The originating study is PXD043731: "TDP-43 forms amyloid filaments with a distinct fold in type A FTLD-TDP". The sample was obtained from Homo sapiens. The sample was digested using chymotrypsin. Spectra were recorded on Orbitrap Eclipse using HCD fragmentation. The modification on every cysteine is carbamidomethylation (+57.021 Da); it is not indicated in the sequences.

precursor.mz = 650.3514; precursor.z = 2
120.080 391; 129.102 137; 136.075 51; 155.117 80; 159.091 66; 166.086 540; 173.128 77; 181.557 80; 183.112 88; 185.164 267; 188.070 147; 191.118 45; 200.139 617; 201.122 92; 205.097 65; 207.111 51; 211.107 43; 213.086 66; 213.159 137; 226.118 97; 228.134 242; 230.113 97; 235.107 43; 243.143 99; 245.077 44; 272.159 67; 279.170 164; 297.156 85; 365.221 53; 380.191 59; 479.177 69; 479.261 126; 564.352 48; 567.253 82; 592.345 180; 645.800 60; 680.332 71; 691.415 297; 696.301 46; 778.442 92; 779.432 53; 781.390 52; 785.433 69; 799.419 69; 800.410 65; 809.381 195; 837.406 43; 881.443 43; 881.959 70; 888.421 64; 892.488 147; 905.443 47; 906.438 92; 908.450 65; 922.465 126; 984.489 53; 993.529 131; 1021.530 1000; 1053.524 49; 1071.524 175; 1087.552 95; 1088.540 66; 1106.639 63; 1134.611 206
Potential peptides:
#1 LVLEHVSGGELF: 0.99
Modified residues: none
Calculated mass: 1298.6871 Da
Precursor mass error: +0.9 ppm
Backbone bonds with an ion: 7 of 11
Residues the ladder does not order: L1-V2, L3-H5
Assignments:
166.09 y1 +F
279.17 y2 +L
1087.55 y10
213.16 b2 +LV
592.35 b5 +LEH
691.42 b6 +V
778.44 b7 +S
892.49 b9 +GG
1021.53 b10 +E
1134.61 b11 +L
185.16 a2
564.35 a5
993.53 a10
380.19 internal LEH
479.26 internal VLEH
120.08 immonium F